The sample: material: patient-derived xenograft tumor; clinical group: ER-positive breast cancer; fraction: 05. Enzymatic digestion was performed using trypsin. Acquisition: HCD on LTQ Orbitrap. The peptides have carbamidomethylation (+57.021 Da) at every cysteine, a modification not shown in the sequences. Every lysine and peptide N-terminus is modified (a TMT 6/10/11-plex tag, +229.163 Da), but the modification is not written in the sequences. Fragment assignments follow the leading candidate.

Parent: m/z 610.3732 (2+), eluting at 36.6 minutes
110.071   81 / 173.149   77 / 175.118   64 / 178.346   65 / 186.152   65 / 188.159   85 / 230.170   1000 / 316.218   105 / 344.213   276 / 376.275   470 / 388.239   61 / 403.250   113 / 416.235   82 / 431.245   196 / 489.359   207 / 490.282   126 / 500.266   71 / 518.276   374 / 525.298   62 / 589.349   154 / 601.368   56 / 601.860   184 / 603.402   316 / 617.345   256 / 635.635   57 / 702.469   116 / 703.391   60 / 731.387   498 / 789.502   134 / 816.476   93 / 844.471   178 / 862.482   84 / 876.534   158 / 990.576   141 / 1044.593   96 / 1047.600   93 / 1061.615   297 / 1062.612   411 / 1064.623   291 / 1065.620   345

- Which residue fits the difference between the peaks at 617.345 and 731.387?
  Peak-to-peak difference 114.042; matches asparagine (N), residue mass 114.043.

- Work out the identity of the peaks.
  376.275 y1 +K, 489.359 y2 +L, 603.402 y3 +N, 702.469 y4 +V, 789.502 y5 +S, 876.534 y6 +S, 344.213 b1 +N, 431.245 b2 +S, 518.276 b3 +S, 617.345 b4 +V, 731.387 b5 +N, 844.471 b6 +L, 500.266 b3-H2O, 316.218 a1, 403.250 a2, 490.282 a3, 589.349 a4, 703.391 a5, 816.476 a6, 601.368 precursor-H2O++, 601.860 precursor-NH3++, 230.170 whole tag

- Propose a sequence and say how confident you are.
  NSSVNLK
ID confidence: 0.99

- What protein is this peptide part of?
  Nipped-B-like protein (NIPBL, Q6KC79, Homo sapiens), residues 2224 to 2230; it is shared, with other genes numbering 1.

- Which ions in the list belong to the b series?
  b1, b2, b3, b4, b5 and b6.